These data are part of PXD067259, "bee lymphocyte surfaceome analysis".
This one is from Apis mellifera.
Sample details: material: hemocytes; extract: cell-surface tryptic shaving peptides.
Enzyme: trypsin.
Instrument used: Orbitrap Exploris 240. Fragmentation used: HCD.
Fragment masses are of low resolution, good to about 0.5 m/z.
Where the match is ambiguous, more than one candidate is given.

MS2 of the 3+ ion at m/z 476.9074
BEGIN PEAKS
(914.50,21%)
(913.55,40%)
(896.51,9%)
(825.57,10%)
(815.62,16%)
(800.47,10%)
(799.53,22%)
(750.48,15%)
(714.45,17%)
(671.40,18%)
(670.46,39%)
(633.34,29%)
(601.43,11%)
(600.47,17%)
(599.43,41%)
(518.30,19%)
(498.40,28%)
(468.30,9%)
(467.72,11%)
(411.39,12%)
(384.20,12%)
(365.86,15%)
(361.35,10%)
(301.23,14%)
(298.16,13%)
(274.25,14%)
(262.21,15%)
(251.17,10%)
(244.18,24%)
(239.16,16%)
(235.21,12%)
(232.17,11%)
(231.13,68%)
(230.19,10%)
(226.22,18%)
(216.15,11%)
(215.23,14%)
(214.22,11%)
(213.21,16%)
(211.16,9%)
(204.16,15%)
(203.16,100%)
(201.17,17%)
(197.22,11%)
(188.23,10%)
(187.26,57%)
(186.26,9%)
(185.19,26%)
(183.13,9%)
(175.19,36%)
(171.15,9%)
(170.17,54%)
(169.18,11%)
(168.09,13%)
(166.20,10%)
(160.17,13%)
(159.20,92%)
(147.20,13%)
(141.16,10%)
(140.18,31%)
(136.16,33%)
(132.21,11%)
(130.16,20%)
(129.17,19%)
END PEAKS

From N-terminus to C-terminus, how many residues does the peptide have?
13 residues.

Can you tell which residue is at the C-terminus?
The residue is arginine (R).

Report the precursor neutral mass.
1427.700 Da = 3 × (m/z − 1.00728).

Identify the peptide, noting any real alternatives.
TEVSVNEATSHVR, 99%

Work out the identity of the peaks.
- 175.19: y1+
- 203.16: a2+
- 213.21: b2-H2O+
- 231.13: b2+
- 274.25: y2+
- 411.39: y3+
- 498.40: y4+
- 599.43: y5+
- 600.47: y5+ isotope
- 670.46: y6+
- 671.40: y6+ isotope
- 799.53: y7+
- 800.47: y7+ isotope
- 913.55: y8+
- 914.50: y8+ isotope

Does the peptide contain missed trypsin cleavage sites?
Zero missed sites.

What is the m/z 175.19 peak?
m/z 175.19 is y1+: the last residue (R), charge 1+.